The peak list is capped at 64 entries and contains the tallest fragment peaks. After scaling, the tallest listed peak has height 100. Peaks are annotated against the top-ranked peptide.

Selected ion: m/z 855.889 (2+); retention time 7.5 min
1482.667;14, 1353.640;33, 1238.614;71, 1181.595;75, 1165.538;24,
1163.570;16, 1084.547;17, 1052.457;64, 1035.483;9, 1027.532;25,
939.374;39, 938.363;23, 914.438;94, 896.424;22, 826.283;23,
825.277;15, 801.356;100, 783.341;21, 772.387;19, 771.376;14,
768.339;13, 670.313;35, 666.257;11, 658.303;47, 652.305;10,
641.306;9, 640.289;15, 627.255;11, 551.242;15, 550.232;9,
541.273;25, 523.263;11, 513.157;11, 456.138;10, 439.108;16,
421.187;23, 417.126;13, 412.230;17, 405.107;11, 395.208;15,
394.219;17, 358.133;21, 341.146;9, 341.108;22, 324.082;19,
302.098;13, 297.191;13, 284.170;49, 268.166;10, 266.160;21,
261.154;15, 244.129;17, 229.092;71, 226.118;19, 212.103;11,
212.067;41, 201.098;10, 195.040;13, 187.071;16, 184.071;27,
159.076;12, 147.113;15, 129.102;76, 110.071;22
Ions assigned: 147.11 y1, 284.17 y2, 412.23 y3, 541.27 y4, 670.31 y5, 801.36 y6, 914.44 y7, 1027.53 y8, 1084.55 y9, 1181.60 y10, 1238.61 y11, 1353.64 y12, 1482.67 y13, 229.09 b2, 358.13 b3, 129.10 y1-H2O, 266.16 y2-H2O, 394.22 y3-H2O, 395.21 y3-NH3, 523.26 y4-H2O, 652.31 y5-H2O, 783.34 y6-H2O, 896.42 y7-H2O, 1163.57 y10-H2O, 212.07 b2-NH3, 341.11 b3-NH3, 456.14 b4-NH3, 513.16 b5-NH3, 666.26 b7-H2O, 201.10 a2, 212.10 internal GPG, 268.17 internal PGL, 302.10 internal EDG, 110.07 imm. H
Assignment: NNEDGPGLIMEEQHK
Posterior probability: 0.99
Other candidates: none in contention
Modifications: none; Molecular formula: C70H111N21O27S; Matched intensity: 64%; Cleavages seen: 13 of 14; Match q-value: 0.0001

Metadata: The proteins underwent trypsin digestion. Recorded on Orbitrap Fusion Lumos.